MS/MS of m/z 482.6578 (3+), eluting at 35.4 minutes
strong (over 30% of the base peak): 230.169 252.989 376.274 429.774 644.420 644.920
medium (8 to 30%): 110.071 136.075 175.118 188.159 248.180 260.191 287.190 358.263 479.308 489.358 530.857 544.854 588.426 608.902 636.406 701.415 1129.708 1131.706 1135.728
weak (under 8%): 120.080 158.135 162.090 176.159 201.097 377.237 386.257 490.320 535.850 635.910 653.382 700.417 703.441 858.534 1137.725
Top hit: [+229.1629]-GVK[+229.1629]DVLK[+229.1629]
Certainty: almost certain
Alternative assignments: none close
Bond coverage: 5 of 6
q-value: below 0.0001
Neutral mass: 1444.952 Da
Order not shown by the fragments: K3-D4
Assigned peaks: 376.274 = y1, 489.358 = y2, 588.426 = y3, 530.857 = y5++, 287.190 = b1, 386.257 = b2, 858.534 = b4, 429.774 = b4++, 479.308 = b5++, 535.850 = b6++, 358.263 = a2, 230.169 = tag ion

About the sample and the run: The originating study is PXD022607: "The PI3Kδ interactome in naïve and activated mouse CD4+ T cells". The sample originates from Mus musculus. Conditions of this sample: material: CD4+ T cell blasts; extract: streptavidin affinity purification; mixed: p110δ-AviTag vs control pull-down, unstimulated vs TCR-stimulated. Digestion was done with trypsin. Peptides were fragmented with HCD and the spectra were recorded on Q Exactive Plus.